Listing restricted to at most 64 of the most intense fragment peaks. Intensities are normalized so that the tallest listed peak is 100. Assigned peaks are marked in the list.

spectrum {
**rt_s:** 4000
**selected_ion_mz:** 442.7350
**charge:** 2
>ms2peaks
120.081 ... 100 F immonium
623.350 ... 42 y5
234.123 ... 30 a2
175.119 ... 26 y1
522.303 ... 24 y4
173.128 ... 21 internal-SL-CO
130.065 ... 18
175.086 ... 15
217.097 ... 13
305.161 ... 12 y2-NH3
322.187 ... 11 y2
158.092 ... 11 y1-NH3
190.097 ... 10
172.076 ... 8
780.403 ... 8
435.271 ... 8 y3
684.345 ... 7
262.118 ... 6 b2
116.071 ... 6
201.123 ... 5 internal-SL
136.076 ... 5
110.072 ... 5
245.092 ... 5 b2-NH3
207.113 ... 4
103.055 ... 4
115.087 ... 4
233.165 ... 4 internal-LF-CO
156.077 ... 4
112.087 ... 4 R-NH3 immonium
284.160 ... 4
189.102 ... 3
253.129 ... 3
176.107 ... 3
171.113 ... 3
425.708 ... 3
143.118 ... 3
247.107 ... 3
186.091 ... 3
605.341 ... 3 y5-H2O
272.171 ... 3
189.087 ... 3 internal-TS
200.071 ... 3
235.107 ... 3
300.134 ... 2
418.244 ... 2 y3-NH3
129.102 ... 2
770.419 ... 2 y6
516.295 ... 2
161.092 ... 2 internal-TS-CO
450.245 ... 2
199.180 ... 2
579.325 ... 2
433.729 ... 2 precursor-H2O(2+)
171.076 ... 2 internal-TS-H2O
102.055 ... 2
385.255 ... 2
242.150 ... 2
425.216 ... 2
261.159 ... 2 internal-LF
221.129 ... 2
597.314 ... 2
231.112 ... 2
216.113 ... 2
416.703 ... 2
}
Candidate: NFTSLFR
Match probability: 98%
Modifications: none
Theoretical neutral mass: 883.4552 Da
Error: +0.3 ppm
Intensity explained: 65%
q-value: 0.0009
Measured neutral mass: 883.455 Da
Order not shown by the fragments: none

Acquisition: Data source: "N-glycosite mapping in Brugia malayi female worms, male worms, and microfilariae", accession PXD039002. Organism: Brugia malayi. Conditions of this sample: material: microfilariae; time: microfilariae; treatment: PNGase F deglycosylation in 18O water; extract: total tryptic peptides (no enrichment). Protease used: trypsin. Fragment spectra were generated by HCD and measured on Q Exactive.